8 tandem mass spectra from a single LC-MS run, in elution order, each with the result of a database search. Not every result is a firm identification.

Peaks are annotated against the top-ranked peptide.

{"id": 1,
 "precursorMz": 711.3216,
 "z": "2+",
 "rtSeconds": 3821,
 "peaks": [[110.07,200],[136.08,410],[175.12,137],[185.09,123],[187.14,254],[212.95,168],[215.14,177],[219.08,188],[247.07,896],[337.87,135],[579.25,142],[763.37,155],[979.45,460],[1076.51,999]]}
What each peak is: 175.12 y_1; 579.25 y_5; 763.37 y_7; 979.45 y_9; 1076.51 y_10; 247.07 b_2; 219.08 a_2; 185.09 int(PS)
Best candidate: MDVPSEAIESMGR
Match probability: 99%
Competing matches: none found
Explained intensity: 70%
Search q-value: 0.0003

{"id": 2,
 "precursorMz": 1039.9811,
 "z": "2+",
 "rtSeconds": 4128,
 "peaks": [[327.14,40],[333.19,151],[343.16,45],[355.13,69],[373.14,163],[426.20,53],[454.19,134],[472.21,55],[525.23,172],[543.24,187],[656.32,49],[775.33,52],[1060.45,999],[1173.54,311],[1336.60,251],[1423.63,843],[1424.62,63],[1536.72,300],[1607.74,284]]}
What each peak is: 333.19 y_3; 1060.45 y_9; 1173.54 y_10; 1336.60 y_11; 1423.63 y_12; 1536.72 y_13; 1607.74 y_14; 373.14 b_4; 472.21 b_5; 543.24 b_6; 656.32 b_7; 355.13 b_4-18; 454.19 b_5-18; 525.23 b_6-18; 343.16 int(GADV)
Best candidate: EGADVAISYLPQEEEDASR
Match probability: 90%
Competing matches: none found
Explained intensity: 95%
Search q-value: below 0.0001

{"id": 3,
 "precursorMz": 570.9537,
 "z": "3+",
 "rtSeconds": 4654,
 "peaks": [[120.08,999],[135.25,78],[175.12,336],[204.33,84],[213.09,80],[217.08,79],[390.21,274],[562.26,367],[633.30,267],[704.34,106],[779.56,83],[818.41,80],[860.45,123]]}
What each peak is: 175.12 y_1; 390.21 y_4; 562.26 y_6; 633.30 y_7; 704.34 y_8; 860.45 b_8; 120.08 immonium F
Best candidate: LAQEIYAAFAAGDGASR
Match probability: 90%
Competing matches: none found
Explained intensity: 84%
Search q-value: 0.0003

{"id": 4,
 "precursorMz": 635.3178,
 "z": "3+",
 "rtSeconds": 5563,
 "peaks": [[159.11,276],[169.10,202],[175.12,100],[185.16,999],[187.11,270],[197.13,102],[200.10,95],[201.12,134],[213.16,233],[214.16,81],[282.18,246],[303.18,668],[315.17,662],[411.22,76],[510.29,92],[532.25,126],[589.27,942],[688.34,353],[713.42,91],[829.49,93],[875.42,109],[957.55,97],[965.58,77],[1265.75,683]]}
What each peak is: 175.12 y_1; 303.18 y_2; 532.25 y_5; 589.27 y_6; 688.34 y_7; 510.29 b_5; 201.12 a_2; 282.18 int(PAL); 411.22 int(PALE)
Best candidate: LDPALETTFDIVGGGDQR
Match probability: 90%
Competing matches: none found
Explained intensity: 40%
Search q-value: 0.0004

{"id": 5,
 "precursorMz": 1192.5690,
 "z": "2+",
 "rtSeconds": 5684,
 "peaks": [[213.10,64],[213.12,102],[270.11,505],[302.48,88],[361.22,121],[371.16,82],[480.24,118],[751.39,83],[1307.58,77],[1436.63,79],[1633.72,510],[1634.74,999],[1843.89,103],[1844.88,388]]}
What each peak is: 361.22 y_3; 1633.72 y_14; 1843.89 y_16; 751.39 b_8; 270.11 int(PGD); 371.16 int(TPGD); 480.24 int(PGDPL); 1634.74 y_14 iso1
Best candidate: GLTPGDPLPTEAELC(cam)DELDVSR
Match probability: 60%
Competing matches: none found

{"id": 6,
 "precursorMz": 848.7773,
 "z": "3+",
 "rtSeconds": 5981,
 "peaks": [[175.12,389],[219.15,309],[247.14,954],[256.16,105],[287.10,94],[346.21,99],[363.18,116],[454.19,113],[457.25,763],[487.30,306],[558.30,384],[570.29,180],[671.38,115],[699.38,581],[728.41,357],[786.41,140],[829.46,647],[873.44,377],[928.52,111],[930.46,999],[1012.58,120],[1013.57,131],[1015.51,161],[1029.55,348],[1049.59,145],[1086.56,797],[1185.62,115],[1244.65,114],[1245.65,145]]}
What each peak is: 175.12 y_1; 457.25 y_4; 558.30 y_5; 671.38 y_6; 728.41 y_7; 829.46 y_8; 928.52 y_9; 287.10 b_3; 570.29 b_6; 454.19 b_5-17
Best candidate: GDNIAVFGPAASSISQTVTGLTPGQR
Match probability: 90%
Competing matches: none found
Explained intensity: 34%
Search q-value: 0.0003
Likely also present: VFVPEVTSSPFAVVGVGSSPDAAAVR (3+, m/z 849.11): 247.14 b_2; 346.21 b_3; 487.30 y_5; 873.44 y_9; 1086.56 y_12; 1185.62 y_13

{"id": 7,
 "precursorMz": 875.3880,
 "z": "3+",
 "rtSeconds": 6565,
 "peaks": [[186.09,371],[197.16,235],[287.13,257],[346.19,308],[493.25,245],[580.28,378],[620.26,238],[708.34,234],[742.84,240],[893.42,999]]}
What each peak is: 346.19 y_4; 493.25 y_5; 580.28 y_6; 708.34 y_8; 893.42 y_10; 186.09 b_2; 287.13 b_3; 620.26 b_6
Best candidate: GQTADFEDIFAM(ox)FNQGQGASFGGGR
Match probability: 90%
Competing matches: none found
Explained intensity: 86%
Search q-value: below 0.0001

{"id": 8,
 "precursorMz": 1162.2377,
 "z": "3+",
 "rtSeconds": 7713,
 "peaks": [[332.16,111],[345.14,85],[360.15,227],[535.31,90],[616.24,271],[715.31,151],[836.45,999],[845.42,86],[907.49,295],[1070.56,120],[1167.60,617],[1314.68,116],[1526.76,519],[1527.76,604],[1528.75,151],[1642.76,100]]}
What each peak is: 535.31 y_5; 836.45 y_8; 907.49 y_9; 1070.56 y_10; 1167.60 y_11; 1314.68 y_12; 1526.76 y_14; 845.42 b_8; 616.24 b_6-17; 715.31 b_7-17; 332.16 int(PYA); 345.14 int(TEN); 360.15 int(PDF); 1527.76 y_14 iso1
Best candidate: QFGGQDVLAELGTATENLNPDFPYAPGFSTLSK
Match probability: 90%
Competing matches: none found
Explained intensity: 94%
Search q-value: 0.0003

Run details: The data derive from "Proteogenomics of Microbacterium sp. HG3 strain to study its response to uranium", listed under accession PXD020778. Derived from Microbacterium sp. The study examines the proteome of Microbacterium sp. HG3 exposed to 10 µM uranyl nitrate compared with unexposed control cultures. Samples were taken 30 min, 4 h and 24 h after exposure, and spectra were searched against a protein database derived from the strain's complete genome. The protease here was trypsin. Note that the instrument was Q Exactive HF.